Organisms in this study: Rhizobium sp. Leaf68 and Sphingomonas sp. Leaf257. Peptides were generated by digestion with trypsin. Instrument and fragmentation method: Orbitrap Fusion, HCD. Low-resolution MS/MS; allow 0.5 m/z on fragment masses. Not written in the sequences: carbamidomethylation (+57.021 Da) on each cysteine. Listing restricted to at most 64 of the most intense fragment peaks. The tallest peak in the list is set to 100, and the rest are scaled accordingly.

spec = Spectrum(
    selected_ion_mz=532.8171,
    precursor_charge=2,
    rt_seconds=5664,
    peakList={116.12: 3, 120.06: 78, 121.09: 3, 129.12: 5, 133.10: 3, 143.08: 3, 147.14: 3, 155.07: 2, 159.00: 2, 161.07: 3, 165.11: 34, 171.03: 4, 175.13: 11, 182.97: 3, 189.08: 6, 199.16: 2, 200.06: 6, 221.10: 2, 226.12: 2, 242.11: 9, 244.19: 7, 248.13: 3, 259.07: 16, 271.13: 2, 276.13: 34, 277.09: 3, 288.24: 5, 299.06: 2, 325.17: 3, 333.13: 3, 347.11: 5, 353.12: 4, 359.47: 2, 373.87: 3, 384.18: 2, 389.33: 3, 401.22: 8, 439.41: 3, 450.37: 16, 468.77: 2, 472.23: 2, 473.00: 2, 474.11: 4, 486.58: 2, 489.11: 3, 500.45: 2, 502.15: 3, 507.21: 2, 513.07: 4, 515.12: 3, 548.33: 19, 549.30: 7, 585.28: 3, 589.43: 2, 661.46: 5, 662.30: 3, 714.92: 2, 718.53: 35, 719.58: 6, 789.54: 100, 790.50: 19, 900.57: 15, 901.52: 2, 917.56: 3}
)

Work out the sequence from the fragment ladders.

The precursor's neutral mass is 1063.620 Da, given m/z 532.8171 and charge 2+.

y ladder, starting at 19.018 for water plus a proton, read from the C-terminus:
y1 175.13: +156.11 = R
y2 288.24: +113.11 = L/I
y3 401.22: +112.98 = L/I
y4 548.33: +147.11 = F
y5 661.46: +113.13 = L/I
y6 718.53: +57.07 = G
y7 789.54: +71.01 = A
y8 917.56: +128.02 = K/Q
Mass difference, last y ion to MH+: 147.07 = F

The b ladder begins at 1.007 (a proton) and is read from the N-terminus:
b2 276.13: +275.12 = a gap that could be C(+57.02) + D, or F + K/Q, or K/Q + M(+15.99)
b3 347.11: +70.98 = A

Result: FQAGLFLLR, 1063.618 Da (calculated). These steps cannot tell L from I or K from Q.

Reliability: confident, 99%
Peak annotations: 175.13 = y1; 288.24 = y2; 401.22 = y3; 548.33 = y4; 661.46 = y5; 718.53 = y6; 789.54 = y7; 917.56 = y8; 276.13 = b2; 347.11 = b3; 271.13 = y2-NH3; 384.18 = y3-NH3; 900.57 = y8-NH3; 259.07 = b2-NH3; 248.13 = a2; 549.30 = y4 isotope; 719.58 = y6 isotope; 790.50 = y7 isotope; 901.52 = y8-NH3 isotope